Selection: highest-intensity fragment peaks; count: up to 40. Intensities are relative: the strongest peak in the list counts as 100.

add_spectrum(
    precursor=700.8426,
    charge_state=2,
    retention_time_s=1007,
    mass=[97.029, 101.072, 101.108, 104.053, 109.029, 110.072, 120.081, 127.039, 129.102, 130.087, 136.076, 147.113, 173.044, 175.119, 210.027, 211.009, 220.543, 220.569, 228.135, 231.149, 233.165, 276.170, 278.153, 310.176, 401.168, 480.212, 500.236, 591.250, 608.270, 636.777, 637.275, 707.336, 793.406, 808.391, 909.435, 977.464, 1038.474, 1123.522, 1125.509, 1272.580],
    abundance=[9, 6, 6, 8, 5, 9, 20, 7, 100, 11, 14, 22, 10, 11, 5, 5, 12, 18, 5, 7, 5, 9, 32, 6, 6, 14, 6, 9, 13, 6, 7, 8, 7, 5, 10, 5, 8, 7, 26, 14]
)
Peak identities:
101.072  immonium Q
101.108  a1
104.053  immonium M
120.081  immonium F
129.102  y1-H2O
130.087  y1-NH3
147.113  y1
228.135  internal VQ
276.170  b2
278.153  y2
480.212  y4
591.250  y5-NH3
608.270  y5
707.336  y6
793.406  b7
808.391  y7
909.435  y8
1038.474  y9
1123.522  b10
1125.509  y10
1272.580  y11
Possible sequences:
- KFSETTVQSDMK (confident)
Formula: C59H97N15O22S; Mass error: +3.8 ppm; Explained intensity: 69%; Source protein: Heat shock 70 kDa protein (PF3D7_0831700, K7NTP5); Order taken from the database: S9-D10

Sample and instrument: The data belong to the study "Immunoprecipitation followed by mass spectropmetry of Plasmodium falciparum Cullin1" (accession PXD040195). Sample origin: Plasmodium falciparum 3D7. Experimental condition: material: parasite lysate (asexual erythrocytic stages); genotype: GFP-expressing control; treatment: GFP-Trap immunoprecipitation; time: asynchronous culture; medium: RPMI 1640-albumax with human erythrocytes; extract: GFP-Trap eluate, in-gel tryptic digest. Digestion of the proteins employed trypsin. For these measurements the instrument was Q Exactive HF and fragmentation was done by HCD.